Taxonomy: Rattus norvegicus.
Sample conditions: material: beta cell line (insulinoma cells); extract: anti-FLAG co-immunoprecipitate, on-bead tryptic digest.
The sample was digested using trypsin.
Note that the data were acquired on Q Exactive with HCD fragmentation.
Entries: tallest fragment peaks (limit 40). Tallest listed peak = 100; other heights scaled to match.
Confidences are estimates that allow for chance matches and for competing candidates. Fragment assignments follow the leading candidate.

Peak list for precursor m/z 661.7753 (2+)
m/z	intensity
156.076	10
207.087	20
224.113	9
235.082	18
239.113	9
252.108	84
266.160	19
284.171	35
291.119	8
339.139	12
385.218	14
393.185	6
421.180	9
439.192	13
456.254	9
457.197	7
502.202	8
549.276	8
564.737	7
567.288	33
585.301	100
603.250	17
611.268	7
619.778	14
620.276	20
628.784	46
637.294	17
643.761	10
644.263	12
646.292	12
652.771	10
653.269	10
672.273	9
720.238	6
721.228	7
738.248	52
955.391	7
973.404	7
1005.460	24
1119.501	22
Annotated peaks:
m/z 284.171: y2 +HK
m/z 385.218: y3 +T
m/z 456.254: y4 +A
m/z 585.301: y5 +E
m/z 252.108: b2 +HN
m/z 339.139: b3 +S
m/z 502.202: b4 +Y
m/z 603.250: b5 +T
m/z 738.248: b6 +C[+31.9898]
m/z 266.160: y2-H2O
m/z 567.288: y5-H2O
m/z 235.082: b2-NH3
m/z 720.238: b6-H2O
m/z 721.228: b6-NH3
m/z 224.113: a2
m/z 652.771: parent-H2O++
m/z 239.113: internal TH
m/z 439.192: internal EATH
m/z 653.269: parent-H2O++ isotope
Peptide: HNSYTC[+31.9898]EATHK (90%)
Modified residues: dioxidation on C6
Formula: C53H79N17O21S
Cleavages seen: 8 of 10
Order taken from the database: H1-N2, H10-K11